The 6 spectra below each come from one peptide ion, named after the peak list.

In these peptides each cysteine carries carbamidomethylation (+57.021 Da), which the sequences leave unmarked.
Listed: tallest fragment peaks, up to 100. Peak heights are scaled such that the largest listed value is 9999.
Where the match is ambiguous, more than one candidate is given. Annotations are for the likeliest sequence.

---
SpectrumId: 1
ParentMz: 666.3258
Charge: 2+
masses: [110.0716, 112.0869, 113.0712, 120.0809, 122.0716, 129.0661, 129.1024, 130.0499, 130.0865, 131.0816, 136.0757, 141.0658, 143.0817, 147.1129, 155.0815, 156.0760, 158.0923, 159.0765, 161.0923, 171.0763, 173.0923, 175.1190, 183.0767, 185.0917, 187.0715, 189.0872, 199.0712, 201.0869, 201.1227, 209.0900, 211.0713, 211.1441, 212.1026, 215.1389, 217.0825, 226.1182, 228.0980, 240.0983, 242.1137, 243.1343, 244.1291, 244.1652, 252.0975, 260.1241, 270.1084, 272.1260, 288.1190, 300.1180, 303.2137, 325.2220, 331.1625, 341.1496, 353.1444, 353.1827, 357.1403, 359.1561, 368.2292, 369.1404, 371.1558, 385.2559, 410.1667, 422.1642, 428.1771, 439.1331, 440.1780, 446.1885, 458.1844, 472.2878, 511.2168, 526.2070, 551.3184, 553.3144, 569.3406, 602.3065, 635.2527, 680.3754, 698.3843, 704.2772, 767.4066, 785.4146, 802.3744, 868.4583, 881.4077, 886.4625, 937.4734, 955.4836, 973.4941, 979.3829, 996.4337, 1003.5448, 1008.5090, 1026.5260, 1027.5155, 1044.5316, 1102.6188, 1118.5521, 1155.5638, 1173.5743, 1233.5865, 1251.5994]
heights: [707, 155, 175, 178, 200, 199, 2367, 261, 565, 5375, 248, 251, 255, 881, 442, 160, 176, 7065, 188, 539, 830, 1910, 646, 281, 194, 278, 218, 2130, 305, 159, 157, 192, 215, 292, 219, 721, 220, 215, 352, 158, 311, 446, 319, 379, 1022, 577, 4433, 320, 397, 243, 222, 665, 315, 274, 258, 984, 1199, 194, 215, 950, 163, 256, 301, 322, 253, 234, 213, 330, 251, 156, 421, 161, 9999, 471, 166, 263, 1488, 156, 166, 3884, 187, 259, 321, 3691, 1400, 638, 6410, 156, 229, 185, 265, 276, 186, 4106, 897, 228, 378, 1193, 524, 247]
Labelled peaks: 175.1190 is y1 +R | 385.2559 is y3 +PL | 472.2878 is y4 +S | 569.3406 is y5 +P | 698.3843 is y6 +E | 785.4146 is y7 +S | 886.4625 is y8 +T | 973.4941 is y9 +S | 1044.5316 is y10 +A | 1173.5743 is y11 +E | 159.0765 is b2 +SA | 288.1190 is b3 +E | 359.1561 is b4 +A | 446.1885 is b5 +S | 158.0923 is y1-17 | 368.2292 is y3-17 | 680.3754 is y6-18 | 767.4066 is y7-18 | 868.4583 is y8-18 | 955.4836 is y9-18 | 1026.5260 is y10-18 | 1155.5638 is y11-18 | 141.0658 is b2-18 | 270.1084 is b3-18 | 341.1496 is b4-18 | 428.1771 is b5-18 | 131.0816 is a2 | 260.1241 is a3 | 331.1625 is a4 | 161.0923 is int. ST-28 | 171.0763 is int. ST-18 | 173.0923 is int. AE-28 | 183.0767 is int. AE-18 | 185.0917 is int. PS | 189.0872 is int. ST | 199.0712 is int. SE-18 | 201.0869 is int. AE | 211.1441 is int. PL | 217.0825 is int. SE | 272.1260 is int. AEA | 112.0869 is immonium R-17
ID: SAEASTSEPSPLR (prob. 99%)
PTMs: none
Theoretical neutral mass: 1330.6365 Da
Backbone bonds with an ion: 10 of 12
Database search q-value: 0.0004

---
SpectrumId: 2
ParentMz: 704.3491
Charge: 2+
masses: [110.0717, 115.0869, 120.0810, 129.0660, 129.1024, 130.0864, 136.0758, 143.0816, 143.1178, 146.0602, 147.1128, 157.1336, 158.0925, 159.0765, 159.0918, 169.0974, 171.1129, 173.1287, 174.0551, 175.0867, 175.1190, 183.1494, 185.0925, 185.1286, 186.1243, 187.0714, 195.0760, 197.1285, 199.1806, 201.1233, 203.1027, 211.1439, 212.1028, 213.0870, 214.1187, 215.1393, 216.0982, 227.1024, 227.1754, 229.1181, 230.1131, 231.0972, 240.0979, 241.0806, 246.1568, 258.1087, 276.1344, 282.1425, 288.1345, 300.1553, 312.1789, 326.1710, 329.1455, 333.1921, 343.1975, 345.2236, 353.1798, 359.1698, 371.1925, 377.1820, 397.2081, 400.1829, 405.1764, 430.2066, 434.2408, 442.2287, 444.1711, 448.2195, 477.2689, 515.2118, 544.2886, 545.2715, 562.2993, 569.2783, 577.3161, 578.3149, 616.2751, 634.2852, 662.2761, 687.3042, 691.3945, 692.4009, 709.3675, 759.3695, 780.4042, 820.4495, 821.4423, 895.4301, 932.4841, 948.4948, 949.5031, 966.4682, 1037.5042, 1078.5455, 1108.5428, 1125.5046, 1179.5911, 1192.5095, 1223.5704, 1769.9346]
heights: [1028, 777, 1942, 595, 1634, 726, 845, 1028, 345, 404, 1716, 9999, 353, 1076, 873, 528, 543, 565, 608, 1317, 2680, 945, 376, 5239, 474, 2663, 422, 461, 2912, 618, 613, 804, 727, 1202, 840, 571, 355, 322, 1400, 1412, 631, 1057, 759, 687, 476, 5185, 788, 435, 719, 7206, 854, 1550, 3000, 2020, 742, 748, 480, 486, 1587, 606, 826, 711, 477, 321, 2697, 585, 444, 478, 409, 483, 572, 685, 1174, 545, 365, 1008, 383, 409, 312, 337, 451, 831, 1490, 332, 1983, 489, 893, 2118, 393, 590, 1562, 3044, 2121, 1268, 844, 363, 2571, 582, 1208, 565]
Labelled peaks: 147.1128 is y1 +K | 333.1921 is y2 +W | 434.2408 is y3 +T | 562.2993 is y4 +Q | 709.3675 is y5 +F | 780.4042 is y6 +A | 895.4301 is y7 +D | 448.2195 is y7^2 | 966.4682 is y8 +A | 1037.5042 is y9 +A | 1108.5428 is y10 +A | 1223.5704 is y11 +D | 185.1286 is b2 +AL | 300.1553 is b3 +D | 371.1925 is b4 +A | 442.2287 is b5 +A | 129.1024 is y1-18 | 130.0864 is y1-17 | 544.2886 is y4-18 | 545.2715 is y4-17 | 282.1425 is b3-18 | 353.1798 is b4-18 | 157.1336 is a2 | 343.1975 is a4 | 115.0869 is int. AA-28 | 143.0816 is int. AA | 159.0765 is int. DA-28 | 187.0714 is int. DA | 201.1233 is int. LD-28 | 212.1028 is int. QT-18 | 214.1187 is int. AAA | 229.1181 is int. LD | 230.1131 is int. QT | 258.1087 is int. DAA | 276.1344 is int. FQ | 288.1345 is int. TW | 329.1455 is int. DAAA | 359.1698 is int. FQT-18 | 377.1820 is int. FQT | 405.1764 is int. ADAF | 120.0810 is immonium F | 159.0918 is immonium W
ID: ALDAAADAFQTWK (prob. 99%)
PTMs: none
Theoretical neutral mass: 1406.6830 Da
Backbone bonds with an ion: 11 of 12
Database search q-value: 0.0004

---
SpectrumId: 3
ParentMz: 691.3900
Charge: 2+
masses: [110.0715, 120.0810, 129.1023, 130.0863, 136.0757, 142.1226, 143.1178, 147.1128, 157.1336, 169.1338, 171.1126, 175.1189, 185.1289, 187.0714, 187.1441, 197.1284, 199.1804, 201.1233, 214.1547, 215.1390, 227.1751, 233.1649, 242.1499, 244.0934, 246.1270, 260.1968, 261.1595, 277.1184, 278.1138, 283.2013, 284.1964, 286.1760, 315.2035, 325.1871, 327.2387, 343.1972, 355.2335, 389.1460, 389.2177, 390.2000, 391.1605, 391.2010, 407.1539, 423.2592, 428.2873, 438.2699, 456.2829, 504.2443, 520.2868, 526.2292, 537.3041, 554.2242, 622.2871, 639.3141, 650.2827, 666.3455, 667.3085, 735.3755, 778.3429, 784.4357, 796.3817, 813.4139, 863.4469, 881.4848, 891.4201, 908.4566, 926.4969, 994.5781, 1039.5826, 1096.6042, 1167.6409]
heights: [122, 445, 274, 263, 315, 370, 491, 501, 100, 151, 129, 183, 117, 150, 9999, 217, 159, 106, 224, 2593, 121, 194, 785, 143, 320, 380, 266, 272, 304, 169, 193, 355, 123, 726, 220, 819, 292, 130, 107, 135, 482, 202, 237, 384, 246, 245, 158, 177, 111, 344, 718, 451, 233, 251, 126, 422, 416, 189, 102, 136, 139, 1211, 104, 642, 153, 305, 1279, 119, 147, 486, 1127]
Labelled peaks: 147.1128 is y1 +K | 260.1968 is y2 +I | 423.2592 is y3 +Y | 537.3041 is y4 +N | 666.3455 is y5 +E | 813.4139 is y6 +F | 926.4969 is y7 +I | 1039.5826 is y8 +I | 1096.6042 is y9 +G | 1167.6409 is y10 +A | 215.1390 is b2 +TI | 286.1760 is b3 +A | 343.1972 is b4 +G | 456.2829 is b5 +I | 129.1023 is y1-18 | 130.0863 is y1-17 | 796.3817 is y6-17 | 197.1284 is b2-18 | 325.1871 is b4-18 | 438.2699 is b5-18 | 187.1441 is a2 | 315.2035 is a4 | 428.2873 is a5 | 143.1178 is int. GI-28 | 157.1336 is int. IA-28 | 171.1126 is int. GI | 185.1289 is int. IA | 199.1804 is int. II-28 | 227.1751 is int. II | 233.1649 is int. IF-28 | 242.1499 is int. IAG | 244.0934 is int. EN | 261.1595 is int. IF | 277.1184 is int. FE | 278.1138 is int. NY | 284.1964 is int. GII | 355.2335 is int. IAGI | 389.1460 is int. ENY-18 | 390.2000 is int. IFE | 391.1605 is int. FEN | 407.1539 is int. ENY | 504.2443 is int. IFEN | 554.2242 is int. FENY | 120.0810 is immonium F | 136.0757 is immonium Y
ID: TIAGIIFENYIK (prob. 99%)
PTMs: none
Theoretical neutral mass: 1380.7653 Da
Backbone bonds with an ion: 10 of 11
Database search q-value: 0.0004

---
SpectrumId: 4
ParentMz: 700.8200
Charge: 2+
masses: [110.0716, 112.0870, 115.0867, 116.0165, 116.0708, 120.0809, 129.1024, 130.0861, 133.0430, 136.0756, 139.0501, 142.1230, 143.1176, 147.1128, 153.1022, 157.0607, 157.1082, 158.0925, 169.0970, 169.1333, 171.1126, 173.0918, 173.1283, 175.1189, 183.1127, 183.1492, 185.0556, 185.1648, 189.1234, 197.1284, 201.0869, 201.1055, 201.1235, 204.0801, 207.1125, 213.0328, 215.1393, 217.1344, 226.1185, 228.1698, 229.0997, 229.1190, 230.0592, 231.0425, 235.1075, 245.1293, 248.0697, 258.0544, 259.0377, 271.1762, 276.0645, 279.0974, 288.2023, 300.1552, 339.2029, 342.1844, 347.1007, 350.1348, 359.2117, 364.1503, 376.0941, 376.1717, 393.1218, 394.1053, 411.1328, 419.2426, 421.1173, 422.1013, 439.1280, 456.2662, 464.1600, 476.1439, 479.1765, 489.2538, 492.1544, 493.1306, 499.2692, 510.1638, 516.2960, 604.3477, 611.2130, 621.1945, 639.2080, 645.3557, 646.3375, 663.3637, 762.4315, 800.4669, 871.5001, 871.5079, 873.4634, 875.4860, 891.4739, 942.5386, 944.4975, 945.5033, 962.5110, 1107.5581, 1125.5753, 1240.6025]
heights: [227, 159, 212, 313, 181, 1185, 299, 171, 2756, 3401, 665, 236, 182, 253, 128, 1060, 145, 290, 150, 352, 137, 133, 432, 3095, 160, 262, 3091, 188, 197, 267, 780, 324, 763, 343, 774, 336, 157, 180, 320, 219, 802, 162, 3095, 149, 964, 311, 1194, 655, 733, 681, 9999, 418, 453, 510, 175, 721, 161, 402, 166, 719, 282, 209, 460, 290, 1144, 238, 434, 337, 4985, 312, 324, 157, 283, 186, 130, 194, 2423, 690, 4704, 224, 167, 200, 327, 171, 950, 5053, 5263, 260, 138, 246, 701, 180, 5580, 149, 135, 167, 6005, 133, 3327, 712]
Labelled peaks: 175.1189 is y1 +R | 288.2023 is y2 +L | 419.2426 is y3 +M | 516.2960 is y4 +P | 663.3637 is y5 +F | 762.4315 is y6 +V | 891.4739 is y7 +E | 962.5110 is y8 +A | 1125.5753 is y9 +Y | 1240.6025 is y10 +D | 276.0645 is b2 +CD | 439.1280 is b3 +Y | 510.1638 is b4 +A | 639.2080 is b5 +E | 157.1082 is y1-18 | 158.0925 is y1-17 | 271.1762 is y2-17 | 499.2692 is y4-17 | 646.3375 is y5-17 | 873.4634 is y7-18 | 944.4975 is y8-18 | 1107.5581 is y9-18 | 258.0544 is b2-18 | 421.1173 is b3-18 | 492.1544 is b4-18 | 621.1945 is b5-18 | 133.0430 is a1 | 248.0697 is a2 | 411.1328 is a3 | 611.2130 is a5 | 173.0918 is int. AE-28 | 201.0869 is int. AE | 201.1055 is int. PM-28 | 201.1235 is int. EV-28 | 207.1125 is int. YA-28 | 217.1344 is int. FP-28 | 229.0997 is int. PM | 229.1190 is int. EV | 235.1075 is int. YA | 245.1293 is int. FP | 279.0974 is int. DY | 300.1552 is int. AEV | 342.1844 is int. PML | 350.1348 is int. DYA | 364.1503 is int. YAE | 479.1765 is int. DYAE | 489.2538 is int. FPML | 112.0870 is immonium R-17 | 120.0809 is immonium F | 136.0756 is immonium Y
ID: CDYAEVFPMLR (prob. 99%)
PTMs: only the fixed ones
Theoretical neutral mass: 1399.6264 Da
Backbone bonds with an ion: 10 of 10
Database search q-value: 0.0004
Protein match: Large ribosomal subunit protein uL16m (LOC118266901, A0A2H1WHI6)
Taxon: Spodoptera frugiperda

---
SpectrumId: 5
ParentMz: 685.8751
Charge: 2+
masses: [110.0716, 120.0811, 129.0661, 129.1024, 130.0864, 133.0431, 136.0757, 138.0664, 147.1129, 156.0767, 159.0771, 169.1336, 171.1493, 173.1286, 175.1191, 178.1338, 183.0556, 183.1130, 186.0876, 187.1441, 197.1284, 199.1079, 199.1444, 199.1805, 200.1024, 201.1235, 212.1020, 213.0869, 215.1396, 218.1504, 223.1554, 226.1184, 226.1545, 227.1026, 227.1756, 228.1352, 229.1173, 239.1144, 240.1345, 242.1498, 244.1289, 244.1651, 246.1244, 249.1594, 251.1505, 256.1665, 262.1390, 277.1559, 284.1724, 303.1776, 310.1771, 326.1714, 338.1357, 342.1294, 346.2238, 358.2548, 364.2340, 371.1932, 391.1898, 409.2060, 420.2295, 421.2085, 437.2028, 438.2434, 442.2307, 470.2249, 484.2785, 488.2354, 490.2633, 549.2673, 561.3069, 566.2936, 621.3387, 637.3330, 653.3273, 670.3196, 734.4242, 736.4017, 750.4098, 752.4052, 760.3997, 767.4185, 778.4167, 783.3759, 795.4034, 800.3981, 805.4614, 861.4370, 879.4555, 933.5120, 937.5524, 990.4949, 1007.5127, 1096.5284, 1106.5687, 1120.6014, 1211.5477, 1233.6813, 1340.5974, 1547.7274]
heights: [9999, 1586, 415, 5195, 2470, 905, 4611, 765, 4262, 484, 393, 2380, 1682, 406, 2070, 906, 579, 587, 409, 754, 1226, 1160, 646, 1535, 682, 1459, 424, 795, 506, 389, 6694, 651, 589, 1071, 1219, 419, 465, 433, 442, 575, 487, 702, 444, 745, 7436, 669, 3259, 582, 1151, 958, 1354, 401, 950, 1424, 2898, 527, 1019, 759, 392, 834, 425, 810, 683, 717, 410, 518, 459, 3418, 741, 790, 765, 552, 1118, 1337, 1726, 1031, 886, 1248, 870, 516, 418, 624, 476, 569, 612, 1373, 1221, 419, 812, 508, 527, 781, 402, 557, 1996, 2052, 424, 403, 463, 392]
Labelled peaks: 147.1129 is y1 +K | 310.1771 is y2 +Y | 438.2434 is y3 +Q | 566.2936 is y4 +Q | 637.3330 is y5 +A | 750.4098 is y6 +L | 879.4555 is y7 +E | 1007.5127 is y8 +Q | 1120.6014 is y9 +I | 1233.6813 is y10 +L | 251.1505 is b2 +HL | 364.2340 is b3 +I | 621.3387 is b5 +QE | 734.4242 is b6 +L | 805.4614 is b7 +A | 933.5120 is b8 +Q | 129.1024 is y1-18 | 130.0864 is y1-17 | 421.2085 is y3-17 | 549.2673 is y4-17 | 861.4370 is y7-18 | 990.4949 is y8-17 | 346.2238 is b3-18 | 223.1554 is a2 | 199.1805 is int. LI-28 | 200.1024 is int. AQ | 227.1756 is int. LI | 242.1498 is int. IQ | 371.1932 is int. IQE | 442.2307 is int. QELA | 484.2785 is int. LIQE | 110.0716 is immonium H | 136.0757 is immonium Y
ID: HLIQELAQQYK (prob. 99%)
PTMs: none
Theoretical neutral mass: 1369.7354 Da
Backbone bonds with an ion: 10 of 10
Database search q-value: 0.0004

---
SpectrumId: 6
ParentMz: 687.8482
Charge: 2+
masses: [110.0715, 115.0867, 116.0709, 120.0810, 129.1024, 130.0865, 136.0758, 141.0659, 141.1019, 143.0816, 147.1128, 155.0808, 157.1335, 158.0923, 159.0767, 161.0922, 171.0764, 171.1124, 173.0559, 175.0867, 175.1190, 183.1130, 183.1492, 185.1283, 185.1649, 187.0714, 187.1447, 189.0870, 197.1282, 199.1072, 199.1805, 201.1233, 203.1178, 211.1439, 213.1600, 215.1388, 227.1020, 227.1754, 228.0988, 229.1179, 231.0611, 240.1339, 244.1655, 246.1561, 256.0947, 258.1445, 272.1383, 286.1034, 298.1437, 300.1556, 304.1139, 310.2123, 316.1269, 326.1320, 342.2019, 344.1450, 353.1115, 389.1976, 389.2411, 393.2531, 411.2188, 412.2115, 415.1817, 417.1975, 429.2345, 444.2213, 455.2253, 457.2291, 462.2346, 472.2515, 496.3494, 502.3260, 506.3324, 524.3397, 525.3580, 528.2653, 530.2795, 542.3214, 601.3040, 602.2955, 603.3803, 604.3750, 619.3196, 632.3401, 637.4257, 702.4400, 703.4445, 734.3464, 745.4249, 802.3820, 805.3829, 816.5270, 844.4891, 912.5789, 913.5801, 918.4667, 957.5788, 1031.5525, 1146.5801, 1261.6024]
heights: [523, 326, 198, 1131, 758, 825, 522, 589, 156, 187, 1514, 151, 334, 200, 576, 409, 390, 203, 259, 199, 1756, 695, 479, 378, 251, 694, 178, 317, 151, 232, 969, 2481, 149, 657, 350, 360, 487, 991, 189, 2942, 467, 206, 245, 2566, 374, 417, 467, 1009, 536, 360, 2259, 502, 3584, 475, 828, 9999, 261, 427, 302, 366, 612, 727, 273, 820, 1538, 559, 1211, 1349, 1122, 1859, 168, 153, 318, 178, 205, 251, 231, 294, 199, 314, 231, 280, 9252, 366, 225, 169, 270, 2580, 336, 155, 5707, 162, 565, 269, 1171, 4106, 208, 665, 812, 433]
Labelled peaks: 175.1190 is y1 +R | 246.1561 is y2 +A | 472.2515 is y4 +PE | 619.3196 is y5 +F | 734.3464 is y6 +D | 805.3829 is y7 +A | 918.4667 is y8 +L | 1031.5525 is y9 +L | 1146.5801 is y10 +D | 1261.6024 is y11 +D | 229.1179 is b2 +LD | 344.1450 is b3 +D | 457.2291 is b4 +L | 158.0923 is y1-17 | 455.2253 is y4-17 | 601.3040 is y5-18 | 602.2955 is y5-17 | 326.1320 is b3-18 | 201.1233 is a2 | 429.2345 is a4 | 157.1335 is int. LA-28 | 159.0767 is int. AD-28 | 185.1283 is int. LA | 187.0714 is int. AD | 199.1072 is int. PE-28 | 199.1805 is int. LL-28 | 227.1020 is int. PE | 227.1754 is int. LL | 231.0611 is int. DD | 300.1556 is int. LAD | 342.2019 is int. DLL | 120.0810 is immonium F
ID: LDDLLADFPEAR (prob. 99%)
PTMs: none
Theoretical neutral mass: 1373.6827 Da
Backbone bonds with an ion: 10 of 11
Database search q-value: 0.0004

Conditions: Species listed for the study: Spodoptera frugiperda and Trichoplusia ni. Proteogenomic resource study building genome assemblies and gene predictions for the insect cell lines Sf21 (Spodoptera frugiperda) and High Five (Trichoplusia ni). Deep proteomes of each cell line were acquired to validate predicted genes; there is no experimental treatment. Cleavage enzyme: trypsin. These are deconvoluted peaks, so an ion of higher charge, the precursor included, can appear at its 1+ m/z.